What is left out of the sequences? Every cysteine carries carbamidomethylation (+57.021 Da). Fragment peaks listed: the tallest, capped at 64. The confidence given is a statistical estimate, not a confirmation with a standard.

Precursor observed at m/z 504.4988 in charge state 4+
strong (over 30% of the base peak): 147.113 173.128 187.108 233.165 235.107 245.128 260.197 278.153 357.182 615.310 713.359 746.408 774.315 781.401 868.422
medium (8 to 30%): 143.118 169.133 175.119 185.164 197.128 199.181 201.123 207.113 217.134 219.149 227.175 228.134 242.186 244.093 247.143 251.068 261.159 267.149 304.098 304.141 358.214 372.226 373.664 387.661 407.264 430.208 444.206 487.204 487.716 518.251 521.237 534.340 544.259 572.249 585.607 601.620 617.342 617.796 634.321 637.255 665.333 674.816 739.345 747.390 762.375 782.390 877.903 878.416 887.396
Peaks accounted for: {"147.113": "y1", "278.153": "y2", "521.237": "y4", "634.321": "y5", "868.422": "y7", "518.251": "y12^3", "877.903": "y14^2", "585.607": "y14^3", "261.159": "b2", "782.390": "b6", "617.796": "b10^2", "233.165": "a2"}
Peptide call: FISDYRDHISFINEMK
Estimated confidence: 0.99
Error: +2.1 ppm; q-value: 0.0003

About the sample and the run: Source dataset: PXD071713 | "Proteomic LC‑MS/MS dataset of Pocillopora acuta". organism=Pocillopora acuta. Sample conditions: material: whole larvae (pool of 10); time: stage 4 settler. Digest: trypsin. MS2 spectra: HCD, acquired on Q Exactive HF.